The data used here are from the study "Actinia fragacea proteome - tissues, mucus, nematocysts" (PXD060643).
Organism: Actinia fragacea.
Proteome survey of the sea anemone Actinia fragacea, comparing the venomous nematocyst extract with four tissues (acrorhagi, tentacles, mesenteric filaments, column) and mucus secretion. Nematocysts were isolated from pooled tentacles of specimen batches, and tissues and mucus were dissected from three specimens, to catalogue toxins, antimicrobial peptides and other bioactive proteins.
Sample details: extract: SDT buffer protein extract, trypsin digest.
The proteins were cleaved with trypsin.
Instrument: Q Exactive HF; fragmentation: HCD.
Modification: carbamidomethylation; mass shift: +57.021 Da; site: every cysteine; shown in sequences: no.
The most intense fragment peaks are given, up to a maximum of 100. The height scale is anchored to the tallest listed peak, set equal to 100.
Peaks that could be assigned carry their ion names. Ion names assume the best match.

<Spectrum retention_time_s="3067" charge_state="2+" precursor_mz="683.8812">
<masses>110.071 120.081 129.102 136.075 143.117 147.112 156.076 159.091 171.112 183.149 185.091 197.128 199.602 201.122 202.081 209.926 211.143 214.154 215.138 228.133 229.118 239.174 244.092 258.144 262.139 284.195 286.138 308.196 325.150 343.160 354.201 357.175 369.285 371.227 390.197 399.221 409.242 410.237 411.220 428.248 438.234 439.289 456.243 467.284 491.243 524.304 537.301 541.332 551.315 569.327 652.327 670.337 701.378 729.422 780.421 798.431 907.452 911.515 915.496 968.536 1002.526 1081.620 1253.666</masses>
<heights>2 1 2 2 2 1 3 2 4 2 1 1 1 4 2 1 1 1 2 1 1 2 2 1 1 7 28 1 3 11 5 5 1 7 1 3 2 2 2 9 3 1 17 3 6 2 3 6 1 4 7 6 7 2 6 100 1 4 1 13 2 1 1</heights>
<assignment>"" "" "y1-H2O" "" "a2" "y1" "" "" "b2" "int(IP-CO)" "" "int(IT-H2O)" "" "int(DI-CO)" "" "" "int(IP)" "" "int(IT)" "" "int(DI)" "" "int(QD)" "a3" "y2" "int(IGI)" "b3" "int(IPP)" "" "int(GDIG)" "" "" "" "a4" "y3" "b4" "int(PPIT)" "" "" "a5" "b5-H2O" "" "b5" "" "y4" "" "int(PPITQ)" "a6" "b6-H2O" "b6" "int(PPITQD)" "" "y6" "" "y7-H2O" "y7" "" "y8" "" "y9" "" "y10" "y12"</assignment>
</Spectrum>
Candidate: IGDIGIPPITQDK - 99%
Mods: none
Elemental formula: C61H103N15O20
Monoisotopic mass: 1365.7504 Da
Error: -1.9 ppm